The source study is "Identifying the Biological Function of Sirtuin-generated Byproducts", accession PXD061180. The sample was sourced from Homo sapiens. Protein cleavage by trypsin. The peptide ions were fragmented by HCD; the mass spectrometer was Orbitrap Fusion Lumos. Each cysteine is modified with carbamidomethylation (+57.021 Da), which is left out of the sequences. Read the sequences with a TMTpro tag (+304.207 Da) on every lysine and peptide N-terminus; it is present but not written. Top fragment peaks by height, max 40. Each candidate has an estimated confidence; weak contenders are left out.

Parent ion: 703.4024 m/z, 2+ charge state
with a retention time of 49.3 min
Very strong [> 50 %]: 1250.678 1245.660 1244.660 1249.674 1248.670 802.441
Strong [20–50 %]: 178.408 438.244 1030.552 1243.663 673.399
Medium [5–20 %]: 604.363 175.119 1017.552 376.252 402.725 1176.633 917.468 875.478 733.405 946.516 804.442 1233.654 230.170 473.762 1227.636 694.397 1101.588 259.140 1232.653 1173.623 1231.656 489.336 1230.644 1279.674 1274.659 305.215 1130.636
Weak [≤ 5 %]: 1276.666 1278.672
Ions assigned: 175.119 (y(1)+ +R); 673.399 (y(7)+); 802.441 (y(8)+ +E); 917.468 (y(9)+ +D); 1030.552 (y(10)+ +L); 376.252 (b(1)+ +A); 489.336 (b(2)+ +L); 604.363 (b(3)+ +D); 733.405 (b(4)+ +E); 804.442 (b(5)+ +A); 875.478 (b(6)+ +A); 946.516 (b(7)+ +A); 1017.552 (b(8)+ +A); 1130.636 (b(9)+ +L); 259.140 (y(2)-NH3+); 694.397 (p-H2O++); 305.215 (tag ion)
Best candidate: ALDEAAAALTR, probability 99%
Molecular formula: C54[13C]7H105N15[15N]2O20; Monoisotopic mass: 1404.7897 Da; Explained intensity: 31%; Specificity: one end was not made by the enzyme; Residues the ladder does not order: none